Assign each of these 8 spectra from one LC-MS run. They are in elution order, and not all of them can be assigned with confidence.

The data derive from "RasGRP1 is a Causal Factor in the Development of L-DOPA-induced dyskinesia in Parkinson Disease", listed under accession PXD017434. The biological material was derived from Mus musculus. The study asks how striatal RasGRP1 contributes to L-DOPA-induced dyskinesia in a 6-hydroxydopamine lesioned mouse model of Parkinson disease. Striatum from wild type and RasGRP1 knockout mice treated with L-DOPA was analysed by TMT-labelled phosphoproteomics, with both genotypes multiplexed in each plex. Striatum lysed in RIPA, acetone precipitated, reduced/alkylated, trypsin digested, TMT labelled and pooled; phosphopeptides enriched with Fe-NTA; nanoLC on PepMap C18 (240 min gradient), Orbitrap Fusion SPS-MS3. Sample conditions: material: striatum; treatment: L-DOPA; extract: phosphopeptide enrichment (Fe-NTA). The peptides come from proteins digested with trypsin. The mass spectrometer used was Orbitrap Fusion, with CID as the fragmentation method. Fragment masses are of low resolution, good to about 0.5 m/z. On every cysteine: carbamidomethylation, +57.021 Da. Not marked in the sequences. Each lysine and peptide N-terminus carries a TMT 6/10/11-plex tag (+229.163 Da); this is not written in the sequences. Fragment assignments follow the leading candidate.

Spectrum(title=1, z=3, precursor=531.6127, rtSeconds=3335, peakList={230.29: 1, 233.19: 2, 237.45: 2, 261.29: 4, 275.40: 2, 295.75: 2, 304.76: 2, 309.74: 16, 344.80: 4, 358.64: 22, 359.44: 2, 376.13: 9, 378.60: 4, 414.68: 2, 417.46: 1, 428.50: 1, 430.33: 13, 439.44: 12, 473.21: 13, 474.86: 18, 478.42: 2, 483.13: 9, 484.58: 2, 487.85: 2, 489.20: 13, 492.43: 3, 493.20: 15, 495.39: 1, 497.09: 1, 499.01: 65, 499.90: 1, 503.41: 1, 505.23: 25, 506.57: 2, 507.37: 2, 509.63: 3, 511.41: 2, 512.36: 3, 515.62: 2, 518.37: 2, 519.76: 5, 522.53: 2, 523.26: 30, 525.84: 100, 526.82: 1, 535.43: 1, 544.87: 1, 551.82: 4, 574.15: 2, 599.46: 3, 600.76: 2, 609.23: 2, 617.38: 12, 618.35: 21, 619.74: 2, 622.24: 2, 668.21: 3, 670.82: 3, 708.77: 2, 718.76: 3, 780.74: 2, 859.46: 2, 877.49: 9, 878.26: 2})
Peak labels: {"y1": 376.13, "y2": 473.21, "y4": 617.38, "y6": 877.49, "y6^2+": 439.44, "b5^2+": 489.20, "y6-H2O^2+": 430.33, "b3-H3PO4": 618.35, "b6-H3PO4^2+": 483.13, "b3^2+ or b4-H3PO4^2+": 358.64, "precursor-H3PO4^3+": 499.01, "precursor-H2O^3+": 525.84}
Putative peptide: YRS[+79.9663]PYSGPK (99%)
Precursor error: -0.2 ppm; Intensity explained: 59%; Protein's organism: Mus musculus

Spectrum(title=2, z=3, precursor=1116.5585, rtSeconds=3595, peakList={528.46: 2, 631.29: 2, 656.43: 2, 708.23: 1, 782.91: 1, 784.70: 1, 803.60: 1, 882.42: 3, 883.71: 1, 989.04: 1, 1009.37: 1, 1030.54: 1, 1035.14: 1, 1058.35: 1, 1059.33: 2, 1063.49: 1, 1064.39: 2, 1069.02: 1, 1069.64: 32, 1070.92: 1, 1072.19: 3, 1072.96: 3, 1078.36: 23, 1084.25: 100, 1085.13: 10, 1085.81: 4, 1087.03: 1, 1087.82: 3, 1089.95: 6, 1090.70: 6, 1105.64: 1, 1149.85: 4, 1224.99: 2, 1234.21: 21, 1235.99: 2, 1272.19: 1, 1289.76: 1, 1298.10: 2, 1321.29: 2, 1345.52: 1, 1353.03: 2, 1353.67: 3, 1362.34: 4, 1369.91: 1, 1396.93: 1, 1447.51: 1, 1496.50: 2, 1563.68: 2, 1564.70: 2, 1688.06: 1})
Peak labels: {"y11": 1087.82, "y23^2+": 1149.85, "b5": 882.42, "y11-H2O": 1069.64, "b3-H3PO4": 528.46, "precursor-H3PO4^3+": 1084.25}
Putative peptide: QTS[+79.9663]QQPAGPPAQQRPPPQGGPPQPGPGPQR (60%) / QT[+79.9663]SQQPAGPPAQQRPPPQGGPPQPGPGPQR (30%)
Protein's organism: Mus musculus

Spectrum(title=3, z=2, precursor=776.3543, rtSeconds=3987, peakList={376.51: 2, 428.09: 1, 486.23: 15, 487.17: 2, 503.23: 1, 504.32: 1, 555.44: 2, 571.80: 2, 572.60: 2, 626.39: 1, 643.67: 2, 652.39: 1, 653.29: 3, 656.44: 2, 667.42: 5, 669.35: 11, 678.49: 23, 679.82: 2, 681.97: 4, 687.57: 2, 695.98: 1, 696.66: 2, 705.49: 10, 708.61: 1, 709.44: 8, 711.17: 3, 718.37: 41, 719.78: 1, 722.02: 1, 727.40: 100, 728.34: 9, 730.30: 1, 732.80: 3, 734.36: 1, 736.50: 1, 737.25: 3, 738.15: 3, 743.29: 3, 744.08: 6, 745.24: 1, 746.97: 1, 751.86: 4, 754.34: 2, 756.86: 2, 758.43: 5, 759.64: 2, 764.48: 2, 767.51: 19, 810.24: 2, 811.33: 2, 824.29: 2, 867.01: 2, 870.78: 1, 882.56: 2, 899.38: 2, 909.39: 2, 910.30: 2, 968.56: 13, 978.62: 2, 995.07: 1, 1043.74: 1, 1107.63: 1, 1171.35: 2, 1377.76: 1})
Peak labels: {"y4": 486.23, "y5": 653.29, "b7": 899.38, "y6-H3PO4": 626.39, "b6-H3PO4": 730.30, "b8-H3PO4": 968.56, "precursor-H3PO4^2+": 727.40, "precursor-H2O^2+": 767.51, "y4 iso1": 487.17}
Putative peptide: TATS[+79.9663]ASAS[+79.9663]PTLR (75%) / T[+79.9663]ATSASAS[+79.9663]PTLR (15%)
Protein's organism: Mus musculus

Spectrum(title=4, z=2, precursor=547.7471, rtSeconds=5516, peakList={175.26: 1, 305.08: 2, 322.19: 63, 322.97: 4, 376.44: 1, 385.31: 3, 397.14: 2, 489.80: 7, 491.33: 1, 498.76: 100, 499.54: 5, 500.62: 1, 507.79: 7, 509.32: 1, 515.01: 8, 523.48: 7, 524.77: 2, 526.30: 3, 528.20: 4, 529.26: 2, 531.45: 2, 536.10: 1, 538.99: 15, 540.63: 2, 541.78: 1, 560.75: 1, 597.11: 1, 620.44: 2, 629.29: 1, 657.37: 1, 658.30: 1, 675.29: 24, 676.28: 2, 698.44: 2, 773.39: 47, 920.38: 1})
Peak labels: {"y2": 322.19, "b5": 773.39, "y2-NH3": 305.08, "b5-H3PO4": 675.29, "precursor-H3PO4^2+": 498.76, "precursor-H2O^2+": 538.99, "b5-H3PO4 iso1": 676.28}
Putative peptide: GFGS[+79.9663]DFR (98%)
Precursor error: -0.0 ppm; Intensity explained: 77%; Protein's organism: Mus musculus

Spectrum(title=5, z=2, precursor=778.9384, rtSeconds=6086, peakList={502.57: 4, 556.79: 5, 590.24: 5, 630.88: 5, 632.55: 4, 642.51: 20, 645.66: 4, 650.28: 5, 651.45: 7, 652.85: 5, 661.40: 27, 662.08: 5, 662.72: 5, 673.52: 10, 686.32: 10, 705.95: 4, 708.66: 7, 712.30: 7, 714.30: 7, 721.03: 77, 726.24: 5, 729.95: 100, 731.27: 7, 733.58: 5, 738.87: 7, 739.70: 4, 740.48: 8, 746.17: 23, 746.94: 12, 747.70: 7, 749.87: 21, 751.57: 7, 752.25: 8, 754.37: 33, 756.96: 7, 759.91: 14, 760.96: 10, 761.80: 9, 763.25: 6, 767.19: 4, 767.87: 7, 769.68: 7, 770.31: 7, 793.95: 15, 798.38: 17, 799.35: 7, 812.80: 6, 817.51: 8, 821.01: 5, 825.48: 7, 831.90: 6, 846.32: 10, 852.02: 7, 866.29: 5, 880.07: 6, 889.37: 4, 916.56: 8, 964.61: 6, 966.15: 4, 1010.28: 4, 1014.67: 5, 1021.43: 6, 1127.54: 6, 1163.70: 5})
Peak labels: {"y4": 661.40, "y7": 1014.67, "b4": 642.51, "y6-H3PO4": 817.51, "y7-H3PO4": 916.56, "b6-H3PO4": 798.38, "b9-H2O": 1163.70, "precursor-H3PO4^2+": 729.95, "b6-H3PO4 iso1": 799.35}
Putative peptide: SLLVSS[+79.9663]PSTK (90%) / SLLVS[+79.9663]SPSTK (5%)
Precursor error: -0.4 ppm; Intensity explained: 29%; Protein's organism: Mus musculus

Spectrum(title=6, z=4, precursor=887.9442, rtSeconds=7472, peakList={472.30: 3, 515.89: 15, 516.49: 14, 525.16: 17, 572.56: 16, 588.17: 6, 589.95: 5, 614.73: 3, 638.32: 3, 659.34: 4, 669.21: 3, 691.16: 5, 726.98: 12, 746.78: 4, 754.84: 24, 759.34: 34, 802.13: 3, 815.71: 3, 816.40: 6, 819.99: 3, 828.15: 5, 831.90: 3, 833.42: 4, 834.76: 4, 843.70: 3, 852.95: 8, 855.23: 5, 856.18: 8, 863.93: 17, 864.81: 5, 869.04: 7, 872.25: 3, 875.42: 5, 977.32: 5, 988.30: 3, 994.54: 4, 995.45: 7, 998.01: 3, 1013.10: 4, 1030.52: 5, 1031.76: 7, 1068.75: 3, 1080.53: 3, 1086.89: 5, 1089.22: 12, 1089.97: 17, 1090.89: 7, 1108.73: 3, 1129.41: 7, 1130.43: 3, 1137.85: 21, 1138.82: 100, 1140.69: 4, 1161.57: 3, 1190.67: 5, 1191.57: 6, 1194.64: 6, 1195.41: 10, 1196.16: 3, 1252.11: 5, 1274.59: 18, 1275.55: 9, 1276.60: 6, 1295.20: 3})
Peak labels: {"y9": 994.54, "y11": 1190.67, "y19^2+": 1089.97, "y19^3+": 726.98, "y20^2+": 1137.85, "y20^3+": 759.34, "y21^2+": 1194.64, "b4": 659.34, "b6": 833.42, "b9": 1161.57, "b10": 1274.59, "b6-NH3": 816.40, "b10 iso1": 1275.55}
Putative peptide: MVQASSQSLLPPAQDRPRS[+79.9663]PVPSAFSDQSR (80%)

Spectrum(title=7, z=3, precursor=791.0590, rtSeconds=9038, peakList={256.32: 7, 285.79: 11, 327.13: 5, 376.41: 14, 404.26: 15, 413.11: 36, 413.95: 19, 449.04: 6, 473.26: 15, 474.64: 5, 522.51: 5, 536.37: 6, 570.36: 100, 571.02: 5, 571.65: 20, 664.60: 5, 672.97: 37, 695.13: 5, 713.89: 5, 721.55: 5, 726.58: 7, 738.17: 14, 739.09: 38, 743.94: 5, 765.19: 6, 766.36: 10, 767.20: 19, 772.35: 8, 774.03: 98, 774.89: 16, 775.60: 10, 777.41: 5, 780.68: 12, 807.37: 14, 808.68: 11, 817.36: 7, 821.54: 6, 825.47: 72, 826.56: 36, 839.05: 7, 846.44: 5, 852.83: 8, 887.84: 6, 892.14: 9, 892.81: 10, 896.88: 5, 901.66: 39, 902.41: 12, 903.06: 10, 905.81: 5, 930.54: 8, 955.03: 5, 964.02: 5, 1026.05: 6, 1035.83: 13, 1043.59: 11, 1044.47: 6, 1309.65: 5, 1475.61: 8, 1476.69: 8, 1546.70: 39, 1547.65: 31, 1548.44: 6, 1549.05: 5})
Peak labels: {"y1": 376.41, "y2": 473.26, "y3": 570.36, "y3^2+": 285.79, "y6": 825.47, "y6^2+": 413.11, "y7^2+": 449.04, "y12^2+": 721.55, "y15^2+": 964.02, "b4": 817.36, "b5": 930.54, "b6": 1043.59, "b9^2+": 672.97, "b10": 1475.61, "b10^2+": 738.17, "b11": 1546.70, "b11^2+": 774.03, "b14^2+": 901.66, "y6-H2O": 807.37, "y15-H2O^2+": 955.03, "b14-H2O^2+ or b14-NH3^2+": 892.81, "y6 iso1": 826.56, "b6 iso1": 1044.47, "b10 iso1": 1476.69, "b11 iso1": 1547.65}
Putative peptide: SQEY[+79.9663]LLDEGMAPGTPPK (98%)
Precursor error: -1.4 ppm; Intensity explained: 64%; Protein's organism: Mus musculus

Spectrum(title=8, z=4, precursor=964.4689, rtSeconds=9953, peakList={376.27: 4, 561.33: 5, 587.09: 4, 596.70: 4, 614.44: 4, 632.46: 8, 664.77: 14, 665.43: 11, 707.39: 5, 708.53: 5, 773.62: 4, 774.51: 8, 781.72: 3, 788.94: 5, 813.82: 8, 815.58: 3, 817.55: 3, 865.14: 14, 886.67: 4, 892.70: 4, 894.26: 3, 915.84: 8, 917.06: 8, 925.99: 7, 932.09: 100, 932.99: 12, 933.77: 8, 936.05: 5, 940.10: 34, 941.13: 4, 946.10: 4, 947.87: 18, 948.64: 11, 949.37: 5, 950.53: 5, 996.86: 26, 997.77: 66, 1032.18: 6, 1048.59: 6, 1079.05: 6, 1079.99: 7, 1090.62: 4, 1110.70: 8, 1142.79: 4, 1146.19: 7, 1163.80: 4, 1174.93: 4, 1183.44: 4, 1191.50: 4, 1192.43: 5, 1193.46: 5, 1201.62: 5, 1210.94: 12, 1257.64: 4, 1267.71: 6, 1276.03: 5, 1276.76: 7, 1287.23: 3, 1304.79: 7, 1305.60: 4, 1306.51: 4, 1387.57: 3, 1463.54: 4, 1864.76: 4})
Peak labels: {"y10": 1090.62, "y14^2+": 865.14, "y16^2+": 996.86, "y16^3+": 665.43, "y18^2+": 1110.70, "y19^2+": 1146.19, "y20^2+": 1210.94, "y21^2+": 1276.03, "b4": 614.44, "b6": 815.58, "b9": 1191.50, "b10": 1304.79, "b15^2+": 932.09, "y20-H2O^2+": 1201.62, "precursor-H3PO4^4+": 940.10, "b10 iso1": 1305.60}
Putative peptide: NVGNNSFNDIMEANLPS[+79.9663]PSPKPTPSSDMTVR (75%) / NVGNNSFNDIMEANLPSPS[+79.9663]PKPTPSSDMTVR (10%)
Protein's organism: Mus musculus